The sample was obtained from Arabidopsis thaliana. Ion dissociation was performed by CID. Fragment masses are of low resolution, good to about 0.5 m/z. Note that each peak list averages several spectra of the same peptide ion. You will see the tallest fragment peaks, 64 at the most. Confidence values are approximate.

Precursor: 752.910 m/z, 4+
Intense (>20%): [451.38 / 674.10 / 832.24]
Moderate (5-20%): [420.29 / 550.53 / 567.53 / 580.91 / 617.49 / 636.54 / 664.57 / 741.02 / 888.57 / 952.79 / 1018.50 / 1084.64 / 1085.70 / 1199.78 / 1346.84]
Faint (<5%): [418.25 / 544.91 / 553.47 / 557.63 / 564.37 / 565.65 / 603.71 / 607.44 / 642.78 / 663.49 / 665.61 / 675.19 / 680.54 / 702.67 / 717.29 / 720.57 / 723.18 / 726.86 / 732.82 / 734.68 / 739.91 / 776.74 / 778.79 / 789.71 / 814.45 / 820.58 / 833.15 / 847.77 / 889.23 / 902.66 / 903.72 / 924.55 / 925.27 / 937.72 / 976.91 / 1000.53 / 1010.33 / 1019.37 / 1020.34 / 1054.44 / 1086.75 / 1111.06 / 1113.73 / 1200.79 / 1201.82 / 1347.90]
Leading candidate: [+304.2054]-INAWNSDQLPIYEPGLDDIVK[+304.2054]
Conf.: high, 99%
Other candidates: none in contention
Chemical formula: C123[13C]14H214N32[15N]2O41; Calculated monoisotopic mass: 3007.6116 Da; Matched intensity: 53%; Source protein: UDP-glucose 6-dehydrogenase 4 (UGD4, Q9FM01); Residues: 39-59; Residues whose order the peaks leave open: I1-W4, P10-D18
Assigned peaks: 451.38 (y1), 550.53 (y2), 617.49 (b8++), 663.49 (y3), 674.10 (b9++), 789.71 (b4), 832.24 (y12++), 903.72 (b5), 952.79 (y14++), 1010.33 (y15++), 1346.84 (b9), 1347.90 (b9 M+1)